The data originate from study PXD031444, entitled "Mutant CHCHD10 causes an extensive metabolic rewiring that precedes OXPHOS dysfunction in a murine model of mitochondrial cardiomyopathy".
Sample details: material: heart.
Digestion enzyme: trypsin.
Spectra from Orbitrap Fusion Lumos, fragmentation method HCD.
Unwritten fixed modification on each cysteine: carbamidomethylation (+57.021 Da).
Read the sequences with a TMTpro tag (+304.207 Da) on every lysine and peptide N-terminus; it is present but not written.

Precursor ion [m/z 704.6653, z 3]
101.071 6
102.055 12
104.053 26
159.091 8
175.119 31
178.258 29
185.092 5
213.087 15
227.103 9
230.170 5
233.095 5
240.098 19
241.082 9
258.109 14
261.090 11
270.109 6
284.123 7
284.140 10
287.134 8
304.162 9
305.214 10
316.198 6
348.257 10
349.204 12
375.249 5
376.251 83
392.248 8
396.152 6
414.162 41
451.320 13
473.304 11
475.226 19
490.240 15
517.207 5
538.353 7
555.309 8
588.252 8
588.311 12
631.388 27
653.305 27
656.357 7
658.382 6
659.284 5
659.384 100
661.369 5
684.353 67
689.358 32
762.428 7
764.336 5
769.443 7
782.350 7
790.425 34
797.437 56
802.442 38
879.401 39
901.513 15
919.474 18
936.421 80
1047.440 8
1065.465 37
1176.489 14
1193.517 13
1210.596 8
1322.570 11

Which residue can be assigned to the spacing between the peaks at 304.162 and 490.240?
The residue matching the gap of 186.078 is tryptophan (W), residue mass 186.079.

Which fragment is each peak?
101.07 imm(Q), 102.06 imm(E), 104.05 imm(M), 159.09 imm(W), 175.12 y1, 227.10 internal PE, 233.10 internal ME-CO, 240.10 internal EQ-H2O, 258.11 internal EQ, 261.09 internal ME, 284.12 internal EGP, 284.14 internal PW, 287.13 y2-NH3, 304.16 y2, 305.21 intact tag, 348.26 a1, 376.25 b1, 473.30 b2, 490.24 y3, 631.39 a3, 653.31 y4, 659.38 b3, 762.43 a4, 764.34 y5-H2O, 782.35 y5, 790.43 b4, 879.40 y6, 919.47 b5, 936.42 y7, 1065.47 y8, 1176.49 y9-NH3, 1193.52 y9, 1322.57 y10

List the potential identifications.
APWMEQEGPEYWER (confident)

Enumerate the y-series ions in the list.
y1, y2, y3, y4, y5, y6, y7, y8, y9 and y10.

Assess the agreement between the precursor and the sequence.
The computed m/z is 704.6654; the error is therefore -0.1 ppm.